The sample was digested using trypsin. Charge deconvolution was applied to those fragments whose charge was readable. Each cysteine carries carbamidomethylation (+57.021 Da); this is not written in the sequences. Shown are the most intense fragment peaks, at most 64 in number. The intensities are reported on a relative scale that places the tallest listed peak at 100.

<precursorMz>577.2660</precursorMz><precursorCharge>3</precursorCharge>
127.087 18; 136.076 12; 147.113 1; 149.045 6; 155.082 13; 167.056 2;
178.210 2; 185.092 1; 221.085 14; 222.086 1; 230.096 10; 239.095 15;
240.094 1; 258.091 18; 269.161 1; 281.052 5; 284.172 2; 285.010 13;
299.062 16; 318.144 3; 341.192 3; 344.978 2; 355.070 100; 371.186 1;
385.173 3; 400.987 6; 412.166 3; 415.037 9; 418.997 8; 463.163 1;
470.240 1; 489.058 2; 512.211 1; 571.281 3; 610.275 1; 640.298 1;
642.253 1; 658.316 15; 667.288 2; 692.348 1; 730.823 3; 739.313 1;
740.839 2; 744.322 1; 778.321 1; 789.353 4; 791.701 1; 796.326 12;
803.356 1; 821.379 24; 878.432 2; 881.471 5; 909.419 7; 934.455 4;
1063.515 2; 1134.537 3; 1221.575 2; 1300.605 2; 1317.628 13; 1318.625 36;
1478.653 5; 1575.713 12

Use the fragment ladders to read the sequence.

With m/z 577.2660 and charge 3+, the precursor has a neutral mass of 1728.776 Da.

y ladder from the C-terminus, baseline water + proton = 19.018:
y1 147.113: +128.095 = K
y2 284.172: +137.059 = H
y3 341.192: +57.020 = G
y4 470.240: +129.048 = E
y5 571.281: +101.041 = T
y6 658.316: +87.035 = S
y7 821.379: +163.063 = Y
y8 934.455: +113.076 = L/I
y9 1063.515: +129.060 = E
y10 1134.537: +71.022 = A
y11 1221.575: +87.038 = S
y12 1318.625: +97.050 = P
y13 1478.653: +160.028 = C(+57.02)
y14 1575.713: +97.060 = P
Step from the final y ion to the whole peptide (MH+): 154.07 = perhaps G + P (order unknown)

Reading from the N-terminal end, the b series starts at a proton (1.007):
b2 155.082: +154.075 = perhaps G + P (order unknown)
b4 412.166: +257.084 = perhaps C(+57.02) + P, or E + Q (order unknown)
b? 667.288: +255.122 = residues not identified by this step
b? 796.326: +129.038 = E
b? 909.419: +113.093 = L/I

Together the steps give {154.075}PCPSAELYSTEGHK, with each open stretch written as its mass. Leu and Ile weigh the same, so both are written L.

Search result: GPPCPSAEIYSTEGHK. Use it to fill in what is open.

The gap of 154.075 is GP, calculated 154.074.
Total: 1728.778 Da calculated, 1728.776 Da from the precursor.

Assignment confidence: 99%
Interpreted peaks: 1318.625 -> y12 | 821.379 -> y7 | 258.091 -> int PC | 127.087 -> a2 | 658.316 -> y6 | 155.082 -> b2 | 136.076 -> imm. Y | 796.326 -> b8 | 1575.713 -> y14 | 230.096 -> int PC-CO | 909.419 -> b9 | 1478.653 -> y13 | 934.455 -> y8 | 571.281 -> y5 | 341.192 -> y3 | 412.166 -> b4 | 730.823 -> y13-H2O^2 | 1134.537 -> y10 | 385.173 -> int PSAE | 1221.575 -> y11 | 1063.515 -> y9 | 667.288 -> b7 | 284.172 -> y2 | 1300.605 -> y12-H2O | 803.356 -> y7-H2O | 640.298 -> y6-H2O | 642.253 -> int PCPSAE | 185.092 -> int PS | 147.113 -> y1 | 470.240 -> y4 | 778.321 -> b8-H2O